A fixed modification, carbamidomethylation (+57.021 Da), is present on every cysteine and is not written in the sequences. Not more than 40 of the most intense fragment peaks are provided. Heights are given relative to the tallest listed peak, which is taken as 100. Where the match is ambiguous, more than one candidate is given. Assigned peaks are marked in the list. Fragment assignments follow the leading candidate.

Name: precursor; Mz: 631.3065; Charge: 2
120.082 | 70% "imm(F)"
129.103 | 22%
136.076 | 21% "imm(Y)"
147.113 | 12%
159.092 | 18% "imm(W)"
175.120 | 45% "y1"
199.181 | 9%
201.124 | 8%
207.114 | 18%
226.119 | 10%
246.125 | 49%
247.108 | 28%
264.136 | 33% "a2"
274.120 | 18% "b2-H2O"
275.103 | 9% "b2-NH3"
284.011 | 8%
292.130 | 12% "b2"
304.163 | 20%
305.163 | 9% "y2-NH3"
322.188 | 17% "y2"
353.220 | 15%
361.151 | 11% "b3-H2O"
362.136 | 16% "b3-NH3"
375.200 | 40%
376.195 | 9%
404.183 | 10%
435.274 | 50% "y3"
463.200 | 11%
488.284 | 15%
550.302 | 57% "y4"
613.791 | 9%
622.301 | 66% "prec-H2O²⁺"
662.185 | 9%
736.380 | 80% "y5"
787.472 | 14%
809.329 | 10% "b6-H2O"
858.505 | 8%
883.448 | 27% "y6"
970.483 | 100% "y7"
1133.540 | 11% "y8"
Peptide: QYSFWDLFR 99%
Monoisotopic mass: 1260.5928 Da | Mass error: +4.5 ppm | Bond coverage: 8 of 8 | Source protein: Solute carrier family 2, facilitated glucose transporter member 12 (SLC2A12, Q8TD20) | Protein's organism: Homo sapiens | Neutral mass: 1260.598 Da

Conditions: Organism(s): Homo sapiens. MS2 fragmentation method: HCD.